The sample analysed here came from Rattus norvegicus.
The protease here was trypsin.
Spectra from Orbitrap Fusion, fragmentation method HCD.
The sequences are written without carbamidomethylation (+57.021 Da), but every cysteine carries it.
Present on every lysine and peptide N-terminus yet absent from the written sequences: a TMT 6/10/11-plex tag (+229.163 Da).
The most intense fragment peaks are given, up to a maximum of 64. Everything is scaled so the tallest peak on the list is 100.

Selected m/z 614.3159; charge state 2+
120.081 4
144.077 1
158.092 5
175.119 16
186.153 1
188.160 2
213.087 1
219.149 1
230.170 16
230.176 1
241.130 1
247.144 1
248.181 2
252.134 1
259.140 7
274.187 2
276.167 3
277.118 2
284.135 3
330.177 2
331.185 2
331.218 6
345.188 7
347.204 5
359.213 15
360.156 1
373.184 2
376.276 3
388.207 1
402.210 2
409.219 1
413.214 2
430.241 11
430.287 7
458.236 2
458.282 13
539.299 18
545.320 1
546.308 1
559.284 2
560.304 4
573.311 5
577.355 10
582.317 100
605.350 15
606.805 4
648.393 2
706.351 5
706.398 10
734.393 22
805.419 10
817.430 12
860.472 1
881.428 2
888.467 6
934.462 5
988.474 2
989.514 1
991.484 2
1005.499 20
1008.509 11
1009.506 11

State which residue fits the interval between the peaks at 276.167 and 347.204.
Subtraction gives 71.037, which matches the residue mass of alanine (A) (71.037).

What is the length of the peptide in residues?
8 residues in total.

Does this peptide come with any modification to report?
Yep: oxidation on M5.

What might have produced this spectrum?
EVFEM[Oxidation]ATR - 99%

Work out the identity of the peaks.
{"175.119": "y1+", "276.167": "y2+", "347.204": "y3+", "359.213": "b1+", "458.282": "b2+", "605.350": "b3+", "734.393": "b4+", "881.428": "b5+", "158.092": "y1-NH3+", "259.140": "y2-NH3+", "330.177": "y3-NH3+", "430.241": "y4-CH4SO+", "559.284": "y5-CH4SO+", "706.351": "y6-CH4SO+", "805.419": "y7-CH4SO+", "817.430": "b5-CH4SO+", "888.467": "b6-CH4SO+", "934.462": "b6-H2O+", "989.514": "b7-CH4SO+", "331.218": "a1+", "430.287": "a2+", "577.355": "a3+", "706.398": "a4+", "582.317": "parent-CH4SO++", "120.081": "imm F", "230.170": "whole tag"}

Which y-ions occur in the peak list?
y1, y2 and y3.

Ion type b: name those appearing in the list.
b1, b2, b3, b4 and b5.

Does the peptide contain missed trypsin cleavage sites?
None present.

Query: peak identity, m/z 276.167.
Peak m/z 276.167 -> y2+: the last 2 residues (TR), charge 1+.